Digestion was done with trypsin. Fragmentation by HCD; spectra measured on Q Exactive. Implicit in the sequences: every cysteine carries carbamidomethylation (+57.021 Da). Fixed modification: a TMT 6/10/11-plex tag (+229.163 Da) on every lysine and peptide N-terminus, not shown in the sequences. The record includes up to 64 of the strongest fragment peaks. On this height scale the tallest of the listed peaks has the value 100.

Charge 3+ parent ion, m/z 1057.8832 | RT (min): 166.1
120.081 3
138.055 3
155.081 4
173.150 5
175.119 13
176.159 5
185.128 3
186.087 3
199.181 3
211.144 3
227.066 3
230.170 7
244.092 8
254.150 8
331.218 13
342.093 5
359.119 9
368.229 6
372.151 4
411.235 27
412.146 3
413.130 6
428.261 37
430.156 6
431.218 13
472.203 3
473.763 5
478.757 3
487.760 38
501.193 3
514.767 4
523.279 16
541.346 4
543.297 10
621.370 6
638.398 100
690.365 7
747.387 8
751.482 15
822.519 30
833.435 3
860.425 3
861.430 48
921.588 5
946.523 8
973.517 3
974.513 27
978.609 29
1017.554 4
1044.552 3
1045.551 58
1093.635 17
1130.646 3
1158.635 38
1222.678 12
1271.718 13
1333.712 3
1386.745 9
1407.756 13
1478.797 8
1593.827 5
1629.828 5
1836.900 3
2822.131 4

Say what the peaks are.
y1 +R = 175.12, y4 +PGV = 428.26, y5 +L = 541.35, y6 +P = 638.40, y7 +I = 751.48, y8 +A = 822.52, y9 +V = 921.59, y10 +G = 978.61, y11 +D = 1093.64, y12 +E = 1222.68, y14 +GQ = 1407.76, y15 +A = 1478.80, y16 +D = 1593.83, y18 +DQ = 1836.90, y4-NH3 = 411.24, y6-NH3 = 621.37, y13-NH3 = 1333.71, b3-CH4SO = 543.30, b4-CH4SO = 690.37, b5-CH4SO = 747.39, b6-CH4SO = 861.43, b7-CH4SO = 974.51, b8-CH4SO = 1045.55, b9-CH4SO = 1158.64, b10-CH4SO = 1271.72, b11-CH4SO = 1386.75, b13-CH4SO = 1629.83, internal PG = 155.08, internal LA = 185.13, internal GQ = 186.09, internal IP = 211.14, internal DQ = 244.09, internal PGV = 254.15, internal DQD = 359.12, internal QDAG = 372.15, internal DQDA = 430.16, internal IDQD = 472.20, immonium F = 120.08, cleaved tag = 230.17

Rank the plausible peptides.
M[Oxidation]TEFGNLALIDQDAGQEDGVAIPLPGVR (confidence 90%)

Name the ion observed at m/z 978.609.
m/z 978.609 is identified as y10, representing the last 10 residues (GVAIPLPGVR), charge 1+.

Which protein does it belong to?
Periodic tryptophan protein 2 homolog (PWP2, Q15269), residues 663 to 690.